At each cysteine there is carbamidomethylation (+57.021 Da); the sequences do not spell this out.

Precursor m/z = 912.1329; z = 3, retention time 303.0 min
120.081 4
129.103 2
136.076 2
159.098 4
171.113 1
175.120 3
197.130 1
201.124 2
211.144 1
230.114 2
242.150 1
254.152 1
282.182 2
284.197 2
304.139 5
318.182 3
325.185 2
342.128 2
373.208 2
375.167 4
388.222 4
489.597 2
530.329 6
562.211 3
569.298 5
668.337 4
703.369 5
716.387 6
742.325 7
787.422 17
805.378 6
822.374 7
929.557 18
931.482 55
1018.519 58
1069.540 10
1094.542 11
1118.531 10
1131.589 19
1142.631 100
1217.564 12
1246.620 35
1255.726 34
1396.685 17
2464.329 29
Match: LAVAPDSFDSLTGTLDLSGSAADLLER, 90%
Monoisotopic mass: 2733.3709 Da
Precursor mass error: +2.2 ppm
Intensity explained: 43%
Cleavages seen: 9 of 26
Observed mass: 2733.377 Da
Order taken from the database: L1-V3, A4-L15, G19-S20, A22-D23, L24-E26
Peak assignments:
m/z 120.08: immonium F
m/z 171.11: internal AV
m/z 175.12: y1+
m/z 201.12: internal SL
m/z 230.11: internal SAA
m/z 242.15: internal AVA
m/z 284.20: b3+
m/z 373.21: internal LTGT
m/z 530.33: y4+
m/z 562.21: internal PDSFD
m/z 716.39: y6+
m/z 787.42: y7+
m/z 931.48: y9+
m/z 1018.52: y10+
m/z 1131.59: y11+
m/z 1217.56: y24-NH3++
m/z 1246.62: y12+

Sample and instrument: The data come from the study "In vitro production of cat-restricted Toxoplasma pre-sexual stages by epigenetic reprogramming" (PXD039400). Species listed for the study: Homo sapiens and Toxoplasma gondii RH. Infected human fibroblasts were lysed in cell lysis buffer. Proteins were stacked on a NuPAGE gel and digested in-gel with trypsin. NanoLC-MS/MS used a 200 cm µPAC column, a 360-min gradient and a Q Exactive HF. Protein cleavage by trypsin. The instrument was Q Exactive HF.